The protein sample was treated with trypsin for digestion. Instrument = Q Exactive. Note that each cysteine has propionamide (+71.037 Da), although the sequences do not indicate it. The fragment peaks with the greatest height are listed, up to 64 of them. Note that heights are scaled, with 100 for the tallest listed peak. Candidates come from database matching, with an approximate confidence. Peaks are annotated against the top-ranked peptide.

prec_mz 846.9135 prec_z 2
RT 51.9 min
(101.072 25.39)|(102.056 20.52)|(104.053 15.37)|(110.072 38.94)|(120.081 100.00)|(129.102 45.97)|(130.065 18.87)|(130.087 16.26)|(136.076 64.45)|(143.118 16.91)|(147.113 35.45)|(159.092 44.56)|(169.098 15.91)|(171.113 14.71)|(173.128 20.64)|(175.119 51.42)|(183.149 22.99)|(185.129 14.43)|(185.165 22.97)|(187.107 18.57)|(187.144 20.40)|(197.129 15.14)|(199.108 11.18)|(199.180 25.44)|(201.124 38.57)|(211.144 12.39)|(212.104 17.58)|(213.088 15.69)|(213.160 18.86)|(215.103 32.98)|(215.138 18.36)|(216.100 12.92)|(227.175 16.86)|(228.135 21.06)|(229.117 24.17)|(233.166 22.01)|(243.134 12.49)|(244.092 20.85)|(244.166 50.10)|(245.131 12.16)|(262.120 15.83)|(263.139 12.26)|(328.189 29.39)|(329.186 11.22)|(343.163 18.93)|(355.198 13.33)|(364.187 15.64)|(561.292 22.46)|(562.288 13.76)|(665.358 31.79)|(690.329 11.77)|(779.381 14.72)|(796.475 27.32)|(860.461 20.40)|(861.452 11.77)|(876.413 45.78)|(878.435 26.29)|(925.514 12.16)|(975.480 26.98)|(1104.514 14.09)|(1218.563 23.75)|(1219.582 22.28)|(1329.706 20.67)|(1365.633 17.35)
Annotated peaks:
  102.06 Imm-E
  120.08 Imm-F
  129.10 y1-H2O
  130.09 y1-NH3
  147.11 y1
  159.09 Imm-W
  187.11 a2
  215.10 b2
  244.17 y2
  328.19 b3
  343.16 internal-NEV
  355.20 y3-H2O
  561.29 y5
  690.33 y6
  876.41 y7
  975.48 y8
  1104.51 y9
  1218.56 y10
  1365.63 y11
Proposed sequence: VDLFNEVWESTEPK (confidence 99%)
Chemical formula: C77H113N17O26
Calculated mass: 1691.8043 Da
Precursor mass error: +4.8 ppm
Measured neutral mass: 1691.812 Da
Residues the ladder does not order: V1-D2, S10-E12